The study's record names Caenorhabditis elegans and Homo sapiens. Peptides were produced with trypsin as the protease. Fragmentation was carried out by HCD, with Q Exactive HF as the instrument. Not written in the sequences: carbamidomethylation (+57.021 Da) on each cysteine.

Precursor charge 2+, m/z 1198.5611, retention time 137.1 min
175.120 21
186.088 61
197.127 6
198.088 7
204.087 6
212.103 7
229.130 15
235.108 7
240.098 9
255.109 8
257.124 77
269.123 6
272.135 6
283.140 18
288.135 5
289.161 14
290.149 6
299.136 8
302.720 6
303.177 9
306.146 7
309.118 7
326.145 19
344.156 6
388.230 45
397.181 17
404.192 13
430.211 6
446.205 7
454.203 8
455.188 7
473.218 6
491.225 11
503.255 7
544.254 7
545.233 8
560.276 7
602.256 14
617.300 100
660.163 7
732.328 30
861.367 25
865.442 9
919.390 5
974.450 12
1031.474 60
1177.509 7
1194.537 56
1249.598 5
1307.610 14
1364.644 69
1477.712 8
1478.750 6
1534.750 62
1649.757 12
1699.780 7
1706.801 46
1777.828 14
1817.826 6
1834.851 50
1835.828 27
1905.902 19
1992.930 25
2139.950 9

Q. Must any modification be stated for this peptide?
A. The answer is no.

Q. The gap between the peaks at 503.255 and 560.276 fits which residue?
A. The interval measures 57.021 and matches glycine (G), residue mass 57.021.

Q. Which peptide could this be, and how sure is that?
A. {"NAAFSAGAGDGLGLYGLEDGGDVNR": "very strong"}

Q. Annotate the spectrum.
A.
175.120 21 y1
186.088 61 b2
197.127 6 none
198.088 7 none
204.087 6 none
212.103 7 none
229.130 15 a3
235.108 7 int FS
240.098 9 b3-NH3
255.109 8 none
257.124 77 b3
269.123 6 none
272.135 6 y2-NH3
283.140 18 none
288.135 5 int AFS-H2O
289.161 14 y2
290.149 6 int AAF
299.136 8 none
302.720 6 none
303.177 9 none
306.146 7 int AFS
309.118 7 none
326.145 19 none
344.156 6 none
388.230 45 y3
397.181 17 none
404.192 13 b4
430.211 6 none
446.205 7 none
454.203 8 none
455.188 7 none
473.218 6 b5-H2O
491.225 11 b5
503.255 7 y4
544.254 7 b6-H2O
545.233 8 b6-NH3
560.276 7 y5
602.256 14 b7-NH3
617.300 100 y6
660.163 7 none
732.328 30 y7
861.367 25 y8
865.442 9 none
919.390 5 b11
974.450 12 y9
1031.474 60 y10
1177.509 7 y11-NH3
1194.537 56 y11
1249.598 5 none
1307.610 14 y12
1364.644 69 y13
1477.712 8 y14
1478.750 6 none
1534.750 62 y15
1649.757 12 y16
1699.780 7 none
1706.801 46 y17
1777.828 14 y18
1817.826 6 y19-NH3
1834.851 50 y19
1835.828 27 none
1905.902 19 y20
1992.930 25 y21
2139.950 9 none

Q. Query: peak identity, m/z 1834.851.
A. m/z 1834.851 is labelled y19, which refers to the last 19 residues (GAGDGLGLYGLEDGGDVNR), charge 1+.

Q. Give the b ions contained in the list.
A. b2, b3, b4, b5 and b11.

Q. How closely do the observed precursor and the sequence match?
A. We calculate m/z 1198.5593, so the error is +1.5 ppm.